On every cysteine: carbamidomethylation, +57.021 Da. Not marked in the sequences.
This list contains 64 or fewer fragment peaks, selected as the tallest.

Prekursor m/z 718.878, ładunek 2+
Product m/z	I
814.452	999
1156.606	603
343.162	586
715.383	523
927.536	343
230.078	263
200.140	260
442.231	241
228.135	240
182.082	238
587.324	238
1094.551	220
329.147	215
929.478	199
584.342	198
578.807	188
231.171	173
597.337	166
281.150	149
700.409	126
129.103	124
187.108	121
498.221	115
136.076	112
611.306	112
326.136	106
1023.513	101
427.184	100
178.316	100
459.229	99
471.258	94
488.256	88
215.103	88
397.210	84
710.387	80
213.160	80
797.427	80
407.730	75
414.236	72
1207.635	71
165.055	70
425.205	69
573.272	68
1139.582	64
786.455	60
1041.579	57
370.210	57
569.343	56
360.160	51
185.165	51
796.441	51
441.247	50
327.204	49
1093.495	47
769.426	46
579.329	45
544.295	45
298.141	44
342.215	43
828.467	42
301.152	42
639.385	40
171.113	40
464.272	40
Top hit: NLKDLMVLNDVY
Match probability: 99%
Modified residues: none
Calculated mass: 1435.7381 Da
Matched intensity: 68%
Backbone bonds with an ion: 9 of 11
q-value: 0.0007
From protein: Aminopeptidase N (ANPEP, P15144)
Protein positions: 430-441
Order not shown by the fragments: N1-L2, K3-D4
Peak identities: 182.08 [y1], 281.15 [y2], 228.14 [b2], 471.26 [b4], 584.34 [b5], 715.38 [b6], 814.45 [b7], 407.73 [b7^2], 927.54 [b8], 464.27 [b8^2], 1041.58 [b9], 1156.61 [b10], 578.81 [b10^2], 796.44 [b7-H2O], 797.43 [b7-NH3], 1139.58 [b10-NH3], 200.14 [a2], 786.46 [a7], 185.17 [int(VL-CO)], 187.11 [int(DV-CO)], 213.16 [int(VL)], 215.10 [int(DV)], 230.08 [int(ND)], 327.20 [int(VLN)], 329.15 [int(NDV)], 343.16 [int(LND)], 360.16 [int(DLM)], 442.23 [int(VLND)], 459.23 [int(DLMV)], 488.26 [int(KDLM)], 136.08 [immonium Y]

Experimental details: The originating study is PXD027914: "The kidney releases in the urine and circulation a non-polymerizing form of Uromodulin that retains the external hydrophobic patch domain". The analysed material came from Homo sapiens. Sample details: method: Orbitrap Fusion Lumos, chymotrypsin digest, EThcD. Digested with chymotrypsin. For these spectra the fragmentation method was HCD.